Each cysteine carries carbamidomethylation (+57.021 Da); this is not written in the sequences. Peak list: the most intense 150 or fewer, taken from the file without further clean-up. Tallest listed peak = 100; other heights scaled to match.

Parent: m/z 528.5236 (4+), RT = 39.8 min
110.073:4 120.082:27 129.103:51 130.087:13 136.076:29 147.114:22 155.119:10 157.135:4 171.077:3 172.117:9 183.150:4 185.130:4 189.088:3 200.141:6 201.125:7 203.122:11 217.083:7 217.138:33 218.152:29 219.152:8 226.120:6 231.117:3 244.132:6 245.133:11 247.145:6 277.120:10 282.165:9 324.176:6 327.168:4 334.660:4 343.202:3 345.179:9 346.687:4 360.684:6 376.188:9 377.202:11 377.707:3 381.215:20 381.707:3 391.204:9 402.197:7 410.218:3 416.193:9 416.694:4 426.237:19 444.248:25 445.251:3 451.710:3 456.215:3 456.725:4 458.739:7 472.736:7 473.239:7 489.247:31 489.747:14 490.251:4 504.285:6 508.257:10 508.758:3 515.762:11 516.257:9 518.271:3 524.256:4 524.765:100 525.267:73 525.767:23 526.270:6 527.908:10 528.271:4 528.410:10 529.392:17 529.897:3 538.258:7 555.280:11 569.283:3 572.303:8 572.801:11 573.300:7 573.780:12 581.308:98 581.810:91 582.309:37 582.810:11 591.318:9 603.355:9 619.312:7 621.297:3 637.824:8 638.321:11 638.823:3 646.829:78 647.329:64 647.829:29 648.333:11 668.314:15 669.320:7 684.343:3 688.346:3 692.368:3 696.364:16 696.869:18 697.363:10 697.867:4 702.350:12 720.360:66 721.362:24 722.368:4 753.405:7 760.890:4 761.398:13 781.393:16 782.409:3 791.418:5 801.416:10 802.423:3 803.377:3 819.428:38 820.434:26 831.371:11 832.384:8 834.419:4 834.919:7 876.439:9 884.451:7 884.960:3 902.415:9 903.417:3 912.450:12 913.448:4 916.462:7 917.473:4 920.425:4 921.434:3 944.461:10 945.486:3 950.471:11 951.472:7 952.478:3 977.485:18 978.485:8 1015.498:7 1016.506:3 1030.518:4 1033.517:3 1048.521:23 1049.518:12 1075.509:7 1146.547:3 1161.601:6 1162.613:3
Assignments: 147.114 (y1), 218.152 (y2), 381.215 (y3), 518.271 (y4), 876.439 (y7), 977.485 (y8), 489.247 (y8++), 1048.521 (y9), 524.765 (y9++), 1161.601 (y10), 581.308 (y10++), 646.829 (y11++), 696.364 (y12++), 760.890 (y13++), 834.419 (y14++), 217.083 (b2), 345.179 (b3), 444.248 (b4), 591.318 (b5), 720.360 (b6), 360.684 (b6++), 819.428 (b7), 410.218 (b7++), 950.471 (b8), 129.103 (y1-H2O), 130.087 (y1-NH3), 200.141 (y2-H2O), 201.125 (y2-NH3), 1030.518 (y9-H2O), 515.762 (y9-H2O++), 516.257 (y9-NH3++), 572.303 (y10-H2O++), 637.824 (y11-H2O++), 638.321 (y11-NH3++), 327.168 (b3-H2O), 426.237 (b4-H2O), 702.350 (b6-H2O), 801.416 (b7-H2O), 189.088 (a2), 692.368 (a6), 157.135 (int(LA-CO)), 185.130 (int(LA)), 203.122 (int(VM-CO)), 217.138 (int(ML-CO)), 219.152 (int(VF-CO)), 231.117 (int(VM)), 244.132 (int(DK)), 245.133 (int(ML)), 247.145 (int(VF)), 277.120 (int(FE)), 343.202 (int(DKV)), 376.188 (int(VFE)), 504.285 (int(KVFE)), 110.073 (imm H), 120.082 (imm F), 136.076 (imm Y), 445.251 (b4 M+1), 489.747 (y8++ M+1), 490.251 (y8++ M+2), 525.267 (y9++ M+1), 525.767 (y9++ M+2), 526.270 (y9++ M+3), 572.801 (y10-H2O++ M+1), 573.300 (y10-H2O++ M+2), 581.810 (y10++ M+1), 582.309 (y10++ M+2), 582.810 (y10++ M+3), 638.823 (y11-NH3++ M+1), 647.329 (y11++ M+1), 647.829 (y11++ M+2), 648.333 (y11++ M+3), 696.869 (y12++ M+1), 721.362 (b6 M+1), 722.368 (b6 M+2), 802.423 (b7-H2O M+1), 820.434 (b7 M+1), 951.472 (b8 M+1), 952.478 (b8 M+2), 978.485 (y8 M+1), 1049.518 (y9 M+1), 1162.613 (y10 M+1)
Possible sequences: {"TDKVFEVMLATDRSHYAK": "99%"}
Modifications: none
Taxon: Homo sapiens
Residues whose order the peaks leave open: T1-D2, D12-S14

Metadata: Sample from Homo sapiens. Protein digestion was performed with trypsin. Fragmentation was carried out by HCD.